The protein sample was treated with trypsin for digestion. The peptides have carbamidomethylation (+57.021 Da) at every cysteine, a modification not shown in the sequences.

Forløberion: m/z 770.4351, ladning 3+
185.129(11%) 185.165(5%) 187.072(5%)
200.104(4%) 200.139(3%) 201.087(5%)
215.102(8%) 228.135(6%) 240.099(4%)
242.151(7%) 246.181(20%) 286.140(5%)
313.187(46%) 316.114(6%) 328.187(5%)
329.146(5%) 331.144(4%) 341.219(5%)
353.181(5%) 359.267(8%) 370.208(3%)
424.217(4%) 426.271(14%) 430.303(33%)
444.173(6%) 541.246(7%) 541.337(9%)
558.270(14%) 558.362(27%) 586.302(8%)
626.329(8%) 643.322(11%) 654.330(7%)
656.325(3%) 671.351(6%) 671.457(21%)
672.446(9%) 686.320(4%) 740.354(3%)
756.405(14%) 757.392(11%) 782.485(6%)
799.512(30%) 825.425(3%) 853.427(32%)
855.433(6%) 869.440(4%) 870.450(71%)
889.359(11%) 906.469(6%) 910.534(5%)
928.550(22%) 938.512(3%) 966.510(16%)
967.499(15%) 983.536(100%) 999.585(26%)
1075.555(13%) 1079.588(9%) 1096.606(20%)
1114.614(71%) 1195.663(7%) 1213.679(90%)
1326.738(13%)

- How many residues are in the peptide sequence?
  21 residues in total.

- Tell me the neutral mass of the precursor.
  Computed: 2308.283 Da. Method: (m/z − 1.00728) × 3.

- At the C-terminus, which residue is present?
  Lysine, K.

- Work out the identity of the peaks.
  246.181: y2, 359.267: y3, 430.303: y4, 558.362: y5, 799.512: y7, 928.550: y8, 999.585: y9, 1114.614: y10, 1213.679: y11, 185.129: b2, 313.187: b3, 426.271: b4, 586.302: b5, 643.322: b6, 756.405: b7, 870.450: b8, 983.536: b9, 1096.606: b10, 541.337: y5-NH3, 782.485: y7-NH3, 910.534: y8-H2O, 853.427: b8-NH3, 966.510: b9-NH3, 1079.588: b10-NH3, 187.072: int(DA), 200.104: int(AQ), 200.139: int(LN-CO), 201.087: int(AE), 215.102: int(VD), 228.135: int(LN), 242.151: int(QI), 286.140: int(VDA), 316.114: int(DAE), 328.187: int(IVD), 329.146: int(AEQ), 331.144: int(ICG), 341.219: int(LNL), 370.208: int(QLQ), 444.173: int(DAEQ)

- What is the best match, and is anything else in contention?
  LAQICGLNLIVDAEQLQALVK, probability 99%

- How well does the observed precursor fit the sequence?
  Taking 770.4348 as the calculated m/z, the error equals +0.4 ppm.

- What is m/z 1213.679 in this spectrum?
  The peak at m/z 1213.679 is y11: the last 11 residues (VDAEQLQALVK), charge 1+.

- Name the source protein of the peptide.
  Clathrin heavy chain (SMACR_05963, A0A8S8ZQY1), residues 1276 to 1296.